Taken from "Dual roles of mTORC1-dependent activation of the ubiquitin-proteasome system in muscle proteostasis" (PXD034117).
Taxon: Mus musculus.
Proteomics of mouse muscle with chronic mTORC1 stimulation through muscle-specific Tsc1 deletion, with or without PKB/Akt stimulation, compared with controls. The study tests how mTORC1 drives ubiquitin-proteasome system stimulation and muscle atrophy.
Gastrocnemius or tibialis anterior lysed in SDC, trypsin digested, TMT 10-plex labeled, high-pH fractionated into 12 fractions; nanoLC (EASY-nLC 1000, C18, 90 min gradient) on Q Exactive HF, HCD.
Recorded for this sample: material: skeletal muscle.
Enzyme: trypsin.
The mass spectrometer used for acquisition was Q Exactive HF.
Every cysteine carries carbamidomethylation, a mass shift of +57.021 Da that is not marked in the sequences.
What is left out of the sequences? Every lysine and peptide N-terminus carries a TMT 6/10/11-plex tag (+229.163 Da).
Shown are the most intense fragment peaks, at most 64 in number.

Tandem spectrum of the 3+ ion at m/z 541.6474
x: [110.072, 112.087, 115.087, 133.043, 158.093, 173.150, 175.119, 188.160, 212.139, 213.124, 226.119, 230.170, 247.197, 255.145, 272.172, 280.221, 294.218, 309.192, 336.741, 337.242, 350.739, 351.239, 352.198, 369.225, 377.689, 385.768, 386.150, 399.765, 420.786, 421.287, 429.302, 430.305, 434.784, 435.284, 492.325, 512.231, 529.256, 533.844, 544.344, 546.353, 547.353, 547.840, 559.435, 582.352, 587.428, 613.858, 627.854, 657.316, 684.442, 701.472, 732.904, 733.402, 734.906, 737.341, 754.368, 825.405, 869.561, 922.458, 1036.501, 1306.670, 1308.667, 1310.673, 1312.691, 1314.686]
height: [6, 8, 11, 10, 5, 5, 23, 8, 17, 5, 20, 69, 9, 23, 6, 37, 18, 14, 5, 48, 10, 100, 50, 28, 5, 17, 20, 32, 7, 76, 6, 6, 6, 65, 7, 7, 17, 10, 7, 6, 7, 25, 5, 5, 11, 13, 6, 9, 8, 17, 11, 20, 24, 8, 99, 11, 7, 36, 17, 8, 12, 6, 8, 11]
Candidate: KNPAPQCPPR
Posterior probability: 99%
Other possibilities: none close
Chemical formula: C65[13C]8H121N19[15N]2O18S
Error: +4.6 ppm
Bond coverage: 9 of 9
Protein's organism: Mus musculus
Measured neutral mass: 1621.920 Da
Order not fixed by the main ion series: none
Assignments:
  112.087 imm. R-NH3
  133.043 imm. C(cam)
  158.093 y1-NH3
  175.119 y1
  226.119 int PQ
  230.170 whole tag
  255.145 y2-NH3
  272.172 y2
  294.218 b1++
  351.239 b2++
  352.198 y3-NH3
  369.225 y3
  377.689 y6++
  386.150 int PQC
  399.765 b3++
  435.284 b4++
  512.231 y4-NH3
  529.256 y4
  547.840 b6++
  559.435 a1
  587.428 b1
  627.854 b7++
  657.316 y5
  684.442 b2-NH3
  701.472 b2
  737.341 y6-NH3
  754.368 y6
  825.405 y7
  869.561 b4
  922.458 y8
  1036.501 y9